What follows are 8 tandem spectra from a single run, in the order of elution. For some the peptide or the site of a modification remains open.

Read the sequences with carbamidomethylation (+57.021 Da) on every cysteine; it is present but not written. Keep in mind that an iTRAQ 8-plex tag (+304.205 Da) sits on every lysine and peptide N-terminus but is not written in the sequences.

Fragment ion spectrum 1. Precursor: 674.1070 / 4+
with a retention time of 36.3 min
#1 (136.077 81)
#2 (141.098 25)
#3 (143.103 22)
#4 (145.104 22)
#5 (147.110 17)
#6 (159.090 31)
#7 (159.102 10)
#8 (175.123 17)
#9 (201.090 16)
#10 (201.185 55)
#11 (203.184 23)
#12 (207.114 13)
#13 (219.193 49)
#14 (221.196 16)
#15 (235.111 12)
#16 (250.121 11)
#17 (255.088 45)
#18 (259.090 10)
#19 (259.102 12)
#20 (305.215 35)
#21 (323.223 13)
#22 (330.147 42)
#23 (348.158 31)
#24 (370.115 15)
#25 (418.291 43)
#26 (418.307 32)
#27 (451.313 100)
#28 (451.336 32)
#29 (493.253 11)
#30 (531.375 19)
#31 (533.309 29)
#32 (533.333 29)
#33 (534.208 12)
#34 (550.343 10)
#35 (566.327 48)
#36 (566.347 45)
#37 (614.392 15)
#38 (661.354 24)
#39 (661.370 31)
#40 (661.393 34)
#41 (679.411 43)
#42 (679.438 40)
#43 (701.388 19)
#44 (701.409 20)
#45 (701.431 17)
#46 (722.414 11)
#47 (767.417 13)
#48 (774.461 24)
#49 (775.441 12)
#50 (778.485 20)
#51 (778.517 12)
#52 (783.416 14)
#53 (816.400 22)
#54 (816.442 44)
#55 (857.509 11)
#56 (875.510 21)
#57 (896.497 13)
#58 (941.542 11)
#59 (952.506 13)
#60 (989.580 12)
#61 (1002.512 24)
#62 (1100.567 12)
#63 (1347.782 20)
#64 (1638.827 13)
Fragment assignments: 136.077 immonium Y, 305.215 intact tag, 418.291 b1, 451.313 y1, 533.333 b2, 566.347 y2, 661.393 b3, 679.438 y3, 774.461 b4, 778.485 y4, 857.509 b5-H2O, 875.510 b5, 1638.827 b12
Sequences that fit:
1. IDQLTNTN[Deamidated]GYNVNYVLDK (low, 60%)
2. IDQLTNTNGYN[Deamidated]VNYVLDK (very low, 10%)
3. IDQLTNTNGYNVNYVLDK picked at isotope +1 (very low, 5%)
4. IDQLTNTNGYNVN[Deamidated]YVLDK (very low, 5%)
Measured neutral mass: 2692.399 Da

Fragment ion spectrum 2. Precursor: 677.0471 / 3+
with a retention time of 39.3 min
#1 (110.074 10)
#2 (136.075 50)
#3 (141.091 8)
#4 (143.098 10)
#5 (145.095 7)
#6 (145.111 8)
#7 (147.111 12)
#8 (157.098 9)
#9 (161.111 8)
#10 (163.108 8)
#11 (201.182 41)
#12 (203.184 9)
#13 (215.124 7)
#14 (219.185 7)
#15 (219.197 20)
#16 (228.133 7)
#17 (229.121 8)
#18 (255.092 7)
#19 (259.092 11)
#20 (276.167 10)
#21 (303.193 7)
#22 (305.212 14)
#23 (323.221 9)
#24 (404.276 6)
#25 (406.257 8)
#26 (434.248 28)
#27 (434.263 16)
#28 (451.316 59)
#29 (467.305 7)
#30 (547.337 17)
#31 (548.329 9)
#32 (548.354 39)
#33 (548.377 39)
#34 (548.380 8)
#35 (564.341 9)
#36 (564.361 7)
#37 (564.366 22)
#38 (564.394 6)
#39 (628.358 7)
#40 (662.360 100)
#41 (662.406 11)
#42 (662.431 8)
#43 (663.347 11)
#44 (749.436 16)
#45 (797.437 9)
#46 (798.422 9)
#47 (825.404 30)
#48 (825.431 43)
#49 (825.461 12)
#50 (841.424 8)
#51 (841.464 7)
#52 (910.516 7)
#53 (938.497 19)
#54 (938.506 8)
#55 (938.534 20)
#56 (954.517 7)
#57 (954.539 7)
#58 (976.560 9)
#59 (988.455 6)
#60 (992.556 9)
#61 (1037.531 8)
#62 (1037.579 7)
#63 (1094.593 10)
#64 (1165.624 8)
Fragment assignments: none made
Sequences that fit: unidentified
Measured neutral mass: 2028.119 Da

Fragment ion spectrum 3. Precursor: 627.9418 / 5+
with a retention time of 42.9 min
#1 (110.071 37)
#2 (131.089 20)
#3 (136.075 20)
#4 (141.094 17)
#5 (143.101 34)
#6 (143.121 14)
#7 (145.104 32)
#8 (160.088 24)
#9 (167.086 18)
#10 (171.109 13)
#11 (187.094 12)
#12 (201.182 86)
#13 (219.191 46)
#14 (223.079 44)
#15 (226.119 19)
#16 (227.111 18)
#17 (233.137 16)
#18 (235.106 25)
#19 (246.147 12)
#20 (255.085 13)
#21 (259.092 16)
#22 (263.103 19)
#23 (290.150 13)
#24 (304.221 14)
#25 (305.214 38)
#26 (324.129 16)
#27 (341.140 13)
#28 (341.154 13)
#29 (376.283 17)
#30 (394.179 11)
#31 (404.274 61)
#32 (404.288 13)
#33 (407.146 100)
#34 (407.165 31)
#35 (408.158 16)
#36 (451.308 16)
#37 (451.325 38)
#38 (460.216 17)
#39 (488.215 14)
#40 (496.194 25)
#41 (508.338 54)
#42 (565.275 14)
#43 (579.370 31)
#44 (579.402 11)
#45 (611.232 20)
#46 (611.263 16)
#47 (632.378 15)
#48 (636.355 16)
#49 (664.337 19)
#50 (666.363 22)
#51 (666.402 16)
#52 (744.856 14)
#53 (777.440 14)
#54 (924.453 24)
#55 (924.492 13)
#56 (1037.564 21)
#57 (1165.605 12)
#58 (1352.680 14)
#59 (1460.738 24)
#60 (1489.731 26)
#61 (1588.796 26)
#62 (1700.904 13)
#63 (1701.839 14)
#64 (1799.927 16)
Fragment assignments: 110.071 immonium H, 305.214 intact tag, 376.283 a1, 404.288 b1, 451.325 y1, 508.338 y2, 579.370 y3, 744.856 b10^2+, 924.453 b5, 1037.564 b6, 1165.605 b7, 1700.904 b12, 1799.927 b13
Sequences that fit:
1. VFDEELQEGHVLVVPQN[Deamidated]FAVAGK picked at isotope +1 (low, 50%)
2. VFDEELQEGHVLVVPQ[Deamidated]NFAVAGK picked at isotope +1 (very low, 10%)
3. VFDEELQEGHVLVVPQ[Deamidated]N[Deamidated]FAVAGK (very low, 5%)
Measured neutral mass: 3134.673 Da (M+1 peak)

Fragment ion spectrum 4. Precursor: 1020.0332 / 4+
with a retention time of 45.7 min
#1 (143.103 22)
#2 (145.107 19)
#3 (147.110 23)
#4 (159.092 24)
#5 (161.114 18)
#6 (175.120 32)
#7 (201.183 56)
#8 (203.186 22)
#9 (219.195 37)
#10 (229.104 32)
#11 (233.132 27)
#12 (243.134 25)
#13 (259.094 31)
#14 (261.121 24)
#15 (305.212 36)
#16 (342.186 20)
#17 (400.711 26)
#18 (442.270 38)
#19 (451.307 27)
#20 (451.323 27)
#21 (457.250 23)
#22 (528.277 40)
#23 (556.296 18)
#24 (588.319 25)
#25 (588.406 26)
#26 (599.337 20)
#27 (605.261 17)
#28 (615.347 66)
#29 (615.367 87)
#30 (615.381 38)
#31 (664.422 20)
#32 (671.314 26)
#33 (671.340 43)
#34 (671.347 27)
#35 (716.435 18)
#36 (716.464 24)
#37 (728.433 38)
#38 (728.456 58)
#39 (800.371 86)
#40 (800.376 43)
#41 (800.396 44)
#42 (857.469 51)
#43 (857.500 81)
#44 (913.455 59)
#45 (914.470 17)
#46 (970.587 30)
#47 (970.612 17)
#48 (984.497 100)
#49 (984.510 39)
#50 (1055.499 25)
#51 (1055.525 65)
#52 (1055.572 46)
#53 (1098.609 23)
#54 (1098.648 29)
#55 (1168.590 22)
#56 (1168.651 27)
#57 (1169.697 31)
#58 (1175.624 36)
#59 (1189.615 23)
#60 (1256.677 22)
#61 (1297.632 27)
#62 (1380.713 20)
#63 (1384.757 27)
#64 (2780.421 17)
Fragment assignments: 159.092 immonium W, 175.120 y1, 305.212 intact tag, 342.186 int(IPM), 442.270 b1, 528.277 b7^2+, 605.261 int(PYEQS), 615.367 y5, 671.340 b3, 728.456 y6, 800.376 b4, 857.500 y7, 913.455 b5, 970.587 y8, 984.510 b6, 1055.525 b7, 1098.648 y9, 1189.615 y18^2+, 1380.713 b10-H2O, 1384.757 y12, 2780.421 y21
Sequences that fit:
1. HNDELAALETWDN[Deamidated]GKPYEQSAQIEIPMLVR (low, 55%)
2. HNDELAALETWDNGKPYEQSAQIEIPMLVR picked at isotope +1 (very low, 35%)
Measured neutral mass: 4076.104 Da

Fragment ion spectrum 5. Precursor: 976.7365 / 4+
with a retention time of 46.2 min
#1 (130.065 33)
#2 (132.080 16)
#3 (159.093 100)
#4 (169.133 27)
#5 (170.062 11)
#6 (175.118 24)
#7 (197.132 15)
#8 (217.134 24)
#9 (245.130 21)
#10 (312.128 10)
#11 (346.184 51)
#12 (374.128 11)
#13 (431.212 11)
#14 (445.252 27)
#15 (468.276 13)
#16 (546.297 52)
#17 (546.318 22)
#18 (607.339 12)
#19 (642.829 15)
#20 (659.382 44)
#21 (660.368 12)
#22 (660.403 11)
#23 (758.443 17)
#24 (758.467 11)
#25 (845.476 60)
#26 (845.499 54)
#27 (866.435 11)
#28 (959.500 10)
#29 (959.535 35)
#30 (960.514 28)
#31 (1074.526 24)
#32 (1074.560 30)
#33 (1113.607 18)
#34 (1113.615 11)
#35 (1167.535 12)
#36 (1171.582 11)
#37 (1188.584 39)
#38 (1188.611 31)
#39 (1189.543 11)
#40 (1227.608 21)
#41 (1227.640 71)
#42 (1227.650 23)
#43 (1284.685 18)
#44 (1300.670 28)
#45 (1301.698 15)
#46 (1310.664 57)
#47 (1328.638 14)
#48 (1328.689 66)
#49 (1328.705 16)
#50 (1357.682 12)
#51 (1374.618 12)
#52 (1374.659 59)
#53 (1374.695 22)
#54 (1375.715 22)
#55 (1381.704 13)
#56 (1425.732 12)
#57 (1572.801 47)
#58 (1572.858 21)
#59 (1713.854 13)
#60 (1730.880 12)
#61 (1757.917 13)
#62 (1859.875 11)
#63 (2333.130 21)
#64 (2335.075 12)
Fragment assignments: 159.093 immonium W, 175.118 y1, 217.134 int(PF-CO), 245.130 int(PF), 346.184 y3, 374.128 int(N[Deamidated]SGN), 445.252 y4, 468.276 b1, 546.297 y5, 607.339 b2-NH3, 659.382 y6, 758.443 y7, 845.476 y8, 960.514 y9, 1074.560 y10, 1113.607 b7, 1167.535 b18^2+, 1171.582 y11-NH3, 1188.584 y11, 1227.640 b8, 1310.664 b9-H2O, 1328.689 b9, 1374.659 y12, 1425.732 b10, 1572.801 b11
Sequences that fit:
1. YRPSSAFNTPFWTTN[Deamidated]SGNPVWNNN[Deamidated]SVLTVGNR (very low, 35%)
2. YRPSSAFNTPFWTTNSGN[Deamidated]PVWNNN[Deamidated]SVLTVGNR (very low, 30%)
3. YRPSSAFNTPFWTTNSGNPVWNN[Deamidated]NSVLTVGNR picked at isotope +1 (very low, 15%)
4. YRPSSAFNTPFWTTN[Deamidated]SGNPVWNN[Deamidated]NSVLTVGNR (very low, 5%)
Measured neutral mass: 3902.917 Da

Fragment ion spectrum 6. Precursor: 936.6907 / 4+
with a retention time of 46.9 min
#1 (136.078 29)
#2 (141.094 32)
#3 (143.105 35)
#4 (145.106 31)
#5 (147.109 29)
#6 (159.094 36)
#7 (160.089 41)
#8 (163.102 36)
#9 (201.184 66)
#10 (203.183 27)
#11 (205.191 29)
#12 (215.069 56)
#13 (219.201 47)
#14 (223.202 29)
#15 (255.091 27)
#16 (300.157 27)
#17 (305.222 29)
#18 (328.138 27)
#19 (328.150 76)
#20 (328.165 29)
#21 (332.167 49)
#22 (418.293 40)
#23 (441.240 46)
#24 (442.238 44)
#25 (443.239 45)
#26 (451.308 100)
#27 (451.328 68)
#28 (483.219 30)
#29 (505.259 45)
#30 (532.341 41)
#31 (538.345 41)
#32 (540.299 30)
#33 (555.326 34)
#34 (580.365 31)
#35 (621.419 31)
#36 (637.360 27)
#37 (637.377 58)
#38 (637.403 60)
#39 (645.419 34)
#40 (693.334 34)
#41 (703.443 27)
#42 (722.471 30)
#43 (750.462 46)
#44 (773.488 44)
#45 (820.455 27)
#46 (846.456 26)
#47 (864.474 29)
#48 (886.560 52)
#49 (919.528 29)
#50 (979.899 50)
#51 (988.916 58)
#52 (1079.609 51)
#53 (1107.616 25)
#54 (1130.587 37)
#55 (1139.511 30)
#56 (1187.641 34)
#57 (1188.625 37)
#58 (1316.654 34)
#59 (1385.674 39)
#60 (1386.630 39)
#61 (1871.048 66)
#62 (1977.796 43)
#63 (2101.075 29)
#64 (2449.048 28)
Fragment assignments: 300.157 int(TPT), 332.167 int(SML), 540.299 y7^2+, 580.365 y2, 637.377 y3, 693.334 b8^2+, 750.462 y4, 846.456 b4-H2O, 864.474 b4, 979.899 b14-H2O^2+, 988.916 b14^2+, 1079.609 y7, 1139.511 b6, 1385.674 b8, 2449.048 b18
Sequences that fit:
1. FQFHDCFVN[Deamidated]GCDGSMLLDDTPTMLGEK (moderate, 75%)
2. FQFHDCFVNGCDGSMLLDDTPTMLGEK picked at isotope +1 (very low, 5%)
Measured neutral mass: 3742.734 Da

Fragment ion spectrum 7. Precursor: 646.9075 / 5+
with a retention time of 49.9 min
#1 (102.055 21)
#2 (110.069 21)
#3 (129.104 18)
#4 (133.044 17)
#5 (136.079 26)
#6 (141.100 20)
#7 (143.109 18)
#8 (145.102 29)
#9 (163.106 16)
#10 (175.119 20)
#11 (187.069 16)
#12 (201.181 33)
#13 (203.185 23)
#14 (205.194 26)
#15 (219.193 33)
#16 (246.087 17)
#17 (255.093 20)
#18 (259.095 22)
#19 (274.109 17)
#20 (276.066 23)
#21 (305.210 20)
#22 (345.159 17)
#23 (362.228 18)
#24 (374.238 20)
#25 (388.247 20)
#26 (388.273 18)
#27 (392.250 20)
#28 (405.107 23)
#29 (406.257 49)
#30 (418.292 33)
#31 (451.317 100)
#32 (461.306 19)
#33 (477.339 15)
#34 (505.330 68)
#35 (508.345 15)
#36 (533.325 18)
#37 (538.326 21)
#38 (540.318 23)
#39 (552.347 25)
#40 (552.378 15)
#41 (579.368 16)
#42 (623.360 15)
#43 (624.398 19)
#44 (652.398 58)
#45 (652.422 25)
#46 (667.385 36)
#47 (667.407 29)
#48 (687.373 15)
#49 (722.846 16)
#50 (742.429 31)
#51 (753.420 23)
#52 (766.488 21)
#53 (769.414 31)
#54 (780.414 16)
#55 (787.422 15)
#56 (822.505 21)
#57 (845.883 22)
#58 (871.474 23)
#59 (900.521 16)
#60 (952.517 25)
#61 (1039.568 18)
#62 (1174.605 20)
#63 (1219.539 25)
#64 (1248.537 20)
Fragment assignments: 102.055 immonium E, 110.069 immonium H, 133.044 immonium C(cam), 305.210 intact tag, 405.107 int(CDE), 406.257 b1, 451.317 y1, 477.339 a2, 505.330 b2, 579.368 y2, 624.398 a3, 652.398 b3, 722.846 y8^2+, 742.429 y3, 822.505 b5, 871.474 y4
Sequences that fit:
1. TVFLGEACDELGGMFCEHEYQK picked at isotope +2 (high, 90%)
Measured neutral mass: 3229.501 Da (M+2 peak) | Order taken from the database: L4-G5, E6-M14, F15-H18

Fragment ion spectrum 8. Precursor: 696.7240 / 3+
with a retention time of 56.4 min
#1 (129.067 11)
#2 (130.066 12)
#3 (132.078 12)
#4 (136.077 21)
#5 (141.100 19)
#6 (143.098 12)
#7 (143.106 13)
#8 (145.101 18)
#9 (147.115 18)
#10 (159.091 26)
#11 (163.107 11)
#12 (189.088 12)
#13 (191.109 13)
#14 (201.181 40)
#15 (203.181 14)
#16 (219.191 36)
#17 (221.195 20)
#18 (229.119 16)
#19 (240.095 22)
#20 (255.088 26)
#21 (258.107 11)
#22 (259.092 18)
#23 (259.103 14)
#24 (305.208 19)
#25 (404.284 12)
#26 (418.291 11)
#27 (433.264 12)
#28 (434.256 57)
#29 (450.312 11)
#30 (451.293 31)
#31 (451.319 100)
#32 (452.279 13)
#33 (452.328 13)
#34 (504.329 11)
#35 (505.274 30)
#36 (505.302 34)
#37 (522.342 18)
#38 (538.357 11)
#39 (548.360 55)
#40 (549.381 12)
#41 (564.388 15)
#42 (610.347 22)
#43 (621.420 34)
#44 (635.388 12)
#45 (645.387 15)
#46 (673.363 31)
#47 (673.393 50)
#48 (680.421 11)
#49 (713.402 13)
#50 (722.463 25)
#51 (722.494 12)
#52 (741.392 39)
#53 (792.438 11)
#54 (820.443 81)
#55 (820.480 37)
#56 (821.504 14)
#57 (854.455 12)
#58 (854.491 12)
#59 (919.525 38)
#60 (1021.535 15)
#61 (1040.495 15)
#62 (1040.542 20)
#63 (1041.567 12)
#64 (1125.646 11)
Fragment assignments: 159.091 immonium W, 451.319 y1, 452.279 b1, 610.347 b3, 713.402 a4, 741.392 b4, 854.491 b5, 1040.542 b7
Sequences that fit:
1. FTGMIEGLIWSPK picked at isotope +1 (moderate, 70%)
Measured neutral mass: 2087.150 Da (M+1 peak)

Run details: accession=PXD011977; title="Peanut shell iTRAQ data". The sample is from Arachis hypogaea. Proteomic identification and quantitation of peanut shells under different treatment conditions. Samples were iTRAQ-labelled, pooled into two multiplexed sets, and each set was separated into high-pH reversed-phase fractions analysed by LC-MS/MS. Recorded for this sample: run type: fraction series; material: shell; extract: high-pH reversed-phase peptide fraction; itraq channels: mixed treatment conditions. The digesting enzyme was trypsin. Analysis was carried out on TripleTOF 5600.